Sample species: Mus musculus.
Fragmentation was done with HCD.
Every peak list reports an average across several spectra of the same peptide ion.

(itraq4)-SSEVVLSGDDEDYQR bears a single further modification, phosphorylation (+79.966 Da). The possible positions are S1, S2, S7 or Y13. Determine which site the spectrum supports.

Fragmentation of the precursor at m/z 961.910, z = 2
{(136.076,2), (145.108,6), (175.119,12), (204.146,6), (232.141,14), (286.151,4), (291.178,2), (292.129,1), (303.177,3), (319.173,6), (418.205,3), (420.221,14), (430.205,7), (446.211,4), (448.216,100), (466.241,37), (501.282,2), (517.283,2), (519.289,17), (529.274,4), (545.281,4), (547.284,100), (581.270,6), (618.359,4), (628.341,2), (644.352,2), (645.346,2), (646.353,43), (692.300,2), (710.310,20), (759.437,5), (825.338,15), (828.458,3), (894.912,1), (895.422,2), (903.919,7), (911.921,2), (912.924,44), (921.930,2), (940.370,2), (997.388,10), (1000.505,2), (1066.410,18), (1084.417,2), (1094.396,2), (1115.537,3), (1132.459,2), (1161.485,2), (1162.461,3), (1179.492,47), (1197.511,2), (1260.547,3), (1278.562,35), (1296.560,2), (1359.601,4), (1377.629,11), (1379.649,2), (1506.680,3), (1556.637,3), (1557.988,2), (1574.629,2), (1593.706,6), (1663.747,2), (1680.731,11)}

Looking at b(3) at 448.216, b(4) at 547.284 and b(5) at 646.353, the match is with S7, not with S2. S7 fits b(3) at 448.216, b(4) at 547.284 and b(5) at 646.353; the alternative, S1, fails to. The fragment evidence, y(3) at 466.241, y(5) at 710.310 and y(6) at 825.338, agrees with S7 but not with Y13. S7 is the modified position, so the peptide reads (itraq4)-SSEVVLS(ph)GDDEDYQR.

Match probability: 0.99
Ions assigned: [(136.076, "imm. Y"), (145.108, "tag ion"), (175.119, "y(1)"), (204.146, "a(1)"), (232.141, "b(1)"), (286.151, "y(2)-NH3"), (291.178, "a(2)"), (292.129, "internal YQ"), (303.177, "y(2)"), (319.173, "b(2)"), (420.221, "a(3)"), (430.205, "b(3)-H2O"), (448.216, "b(3)"), (466.241, "y(3)"), (519.289, "a(4)"), (529.274, "b(4)-H2O"), (547.284, "b(4)"), (581.270, "y(4)"), (618.359, "a(5)"), (628.341, "b(5)-H2O"), (646.353, "b(5)"), (692.300, "y(5)-H2O"), (710.310, "y(5)"), (759.437, "b(6)"), (825.338, "y(6)"), (828.458, "b(7)-H3PO4"), (912.924, "precursor-H3PO4++"), (940.370, "y(7)"), (997.388, "y(8)"), (1000.505, "b(9)-H3PO4"), (1066.410, "y(9)-H3PO4"), (1115.537, "b(10)-H3PO4"), (1179.492, "y(10)-H3PO4"), (1278.562, "y(11)-H3PO4"), (1359.601, "b(12)-H3PO4"), (1377.629, "y(12)-H3PO4"), (1506.680, "y(13)-H3PO4"), (1593.706, "y(14)-H3PO4")]